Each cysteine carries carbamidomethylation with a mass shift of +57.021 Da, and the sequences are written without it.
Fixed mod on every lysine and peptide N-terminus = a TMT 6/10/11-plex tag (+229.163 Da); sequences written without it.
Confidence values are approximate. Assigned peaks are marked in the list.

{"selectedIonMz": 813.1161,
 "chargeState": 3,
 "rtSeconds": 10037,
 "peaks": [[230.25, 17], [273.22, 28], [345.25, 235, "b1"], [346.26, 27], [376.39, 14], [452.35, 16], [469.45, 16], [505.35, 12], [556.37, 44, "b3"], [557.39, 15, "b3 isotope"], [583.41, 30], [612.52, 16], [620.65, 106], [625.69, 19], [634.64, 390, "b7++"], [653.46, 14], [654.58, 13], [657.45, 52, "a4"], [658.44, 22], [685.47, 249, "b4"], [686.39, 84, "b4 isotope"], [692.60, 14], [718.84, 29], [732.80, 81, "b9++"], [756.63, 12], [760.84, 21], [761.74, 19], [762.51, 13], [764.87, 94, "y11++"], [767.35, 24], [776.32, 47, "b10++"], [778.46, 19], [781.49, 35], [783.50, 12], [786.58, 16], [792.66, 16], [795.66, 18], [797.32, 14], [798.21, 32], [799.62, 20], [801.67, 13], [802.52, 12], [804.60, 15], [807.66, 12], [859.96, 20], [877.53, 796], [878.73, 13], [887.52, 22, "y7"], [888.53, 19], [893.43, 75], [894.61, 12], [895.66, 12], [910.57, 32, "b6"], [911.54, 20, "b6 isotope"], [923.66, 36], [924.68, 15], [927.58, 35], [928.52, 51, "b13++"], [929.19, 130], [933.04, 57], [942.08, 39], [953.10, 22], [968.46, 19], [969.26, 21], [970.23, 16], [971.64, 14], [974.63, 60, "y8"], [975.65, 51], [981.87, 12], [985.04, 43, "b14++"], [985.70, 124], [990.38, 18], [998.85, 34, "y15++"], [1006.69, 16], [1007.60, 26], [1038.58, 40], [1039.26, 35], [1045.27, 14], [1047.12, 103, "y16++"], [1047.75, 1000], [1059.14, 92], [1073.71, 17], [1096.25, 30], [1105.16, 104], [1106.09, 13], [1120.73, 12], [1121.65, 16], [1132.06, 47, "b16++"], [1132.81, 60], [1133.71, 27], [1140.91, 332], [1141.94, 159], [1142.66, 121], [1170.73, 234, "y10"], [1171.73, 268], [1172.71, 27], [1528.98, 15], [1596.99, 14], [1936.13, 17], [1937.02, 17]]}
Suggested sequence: DPNEPQKPVSAYALFFR
ID confidence: firm, 99%
Elemental formula: C108[13C]8H175N25[15N]2O30
Calculated mass: 2436.3207 Da
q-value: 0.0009
Measured neutral mass: 2436.326 Da
Residues the ladder does not order: P5-Q6, P8-V9, A11-A13

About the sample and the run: Origin (species): Homo sapiens. Experimental condition: run type: fraction series; strain: Jurkat; material: cells; health: T-cell acute lymphoblastic leukemia cell line; time: 4 hours; tmt channels: vehicle (DMSO) x3, ALV1 1 µM, ALV2 1 µM; fraction: 20. Enzymatic digestion was performed using trypsin. MS2 spectra: CID, acquired on Orbitrap Fusion Lumos. MS2 resolution: low (0.5 m/z tolerance).